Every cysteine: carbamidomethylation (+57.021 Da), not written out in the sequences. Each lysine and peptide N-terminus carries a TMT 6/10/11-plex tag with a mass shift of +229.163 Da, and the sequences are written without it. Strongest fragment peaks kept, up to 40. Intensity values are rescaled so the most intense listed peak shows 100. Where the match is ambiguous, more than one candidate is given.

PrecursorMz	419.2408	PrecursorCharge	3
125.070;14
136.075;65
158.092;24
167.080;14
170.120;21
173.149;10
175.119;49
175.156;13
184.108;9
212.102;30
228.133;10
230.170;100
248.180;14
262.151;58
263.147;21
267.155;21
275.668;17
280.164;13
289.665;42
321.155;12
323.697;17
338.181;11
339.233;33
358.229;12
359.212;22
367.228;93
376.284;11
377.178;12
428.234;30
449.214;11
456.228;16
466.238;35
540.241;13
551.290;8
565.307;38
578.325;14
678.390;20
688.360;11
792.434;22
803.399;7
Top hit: HPNIVQYR
Reliability: 0.99
Modifications: only the fixed ones
Calculated mass: 1254.7036 Da
Error: -2.4 ppm
Backbone bonds with an ion: 7 of 7
From protein: Serine/threonine-protein kinase Nek1 (NEK1, Q96PY6)
Taxon: Homo sapiens
Precursor neutral mass: 1254.701 Da
Annotation: 175.119 (y1) | 338.181 (y2) | 466.238 (y3) | 565.307 (y4) | 678.390 (y5) | 792.434 (y6) | 367.228 (b1) | 578.325 (b3) | 289.665 (b3++) | 158.092 (y1-NH3) | 321.155 (y2-NH3) | 449.214 (y3-NH3) | 339.233 (a1) | 184.108 (internal PN-CO) | 212.102 (internal PN) | 228.133 (internal NI) | 136.075 (immonium Y) | 230.170 (whole tag)

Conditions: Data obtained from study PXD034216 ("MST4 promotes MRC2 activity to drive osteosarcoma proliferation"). The sample originates from Homo sapiens. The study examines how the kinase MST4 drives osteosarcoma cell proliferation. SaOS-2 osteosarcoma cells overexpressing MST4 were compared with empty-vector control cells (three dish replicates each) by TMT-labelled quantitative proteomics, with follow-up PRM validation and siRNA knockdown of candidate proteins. Digest: trypsin. Fragment spectra were generated by HCD and measured on Orbitrap Fusion.